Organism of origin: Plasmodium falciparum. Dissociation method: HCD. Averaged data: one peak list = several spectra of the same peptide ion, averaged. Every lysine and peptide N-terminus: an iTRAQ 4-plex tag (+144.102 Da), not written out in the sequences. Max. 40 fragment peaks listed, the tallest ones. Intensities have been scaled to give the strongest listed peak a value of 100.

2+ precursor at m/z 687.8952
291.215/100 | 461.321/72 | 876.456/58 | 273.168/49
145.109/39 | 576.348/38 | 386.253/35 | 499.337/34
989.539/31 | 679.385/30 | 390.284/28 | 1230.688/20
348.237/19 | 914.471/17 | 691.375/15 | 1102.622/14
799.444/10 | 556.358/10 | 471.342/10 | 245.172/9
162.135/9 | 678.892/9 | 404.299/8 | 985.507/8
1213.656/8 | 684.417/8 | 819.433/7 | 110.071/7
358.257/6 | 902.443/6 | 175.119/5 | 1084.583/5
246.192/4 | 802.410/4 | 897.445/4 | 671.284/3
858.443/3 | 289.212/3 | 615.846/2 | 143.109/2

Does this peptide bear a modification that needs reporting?
Negative.

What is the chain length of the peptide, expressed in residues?
10 residues in total.

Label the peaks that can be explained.
291.22 -> y1+ +K, 390.28 -> y2+ +V, 461.32 -> y3+ +A, 576.35 -> y4+ +D, 691.38 -> y5+ +D, 819.43 -> y6+ +Q, 876.46 -> y7+ +G, 989.54 -> y8+ +I, 1102.62 -> y9+ +I, 273.17 -> b1+ +Q, 386.25 -> b2+ +I, 499.34 -> b3+ +I, 556.36 -> b4+ +G, 684.42 -> b5+ +Q, 799.44 -> b6+ +D, 914.47 -> b7+ +D, 985.51 -> b8+ +A, 1084.58 -> b9+ +V, 802.41 -> y6-NH3+, 858.44 -> y7-H2O+, 897.45 -> b7-NH3+, 245.17 -> a1+, 358.26 -> a2+, 471.34 -> a3+, 678.89 -> precursor-H2O++, 679.39 -> precursor-NH3++, 145.11 -> tag ion

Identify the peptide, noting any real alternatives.
QIIGQDDAVK 0.99

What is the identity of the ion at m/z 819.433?
You are looking at y6+ at m/z 819.433, which corresponds to the last 6 residues (QDDAVK), charge 1+.

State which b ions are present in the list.
b1, b2, b3, b4, b5, b6, b7, b8 and b9.

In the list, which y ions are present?
y1, y2, y3, y4, y5, y6, y7, y8 and y9.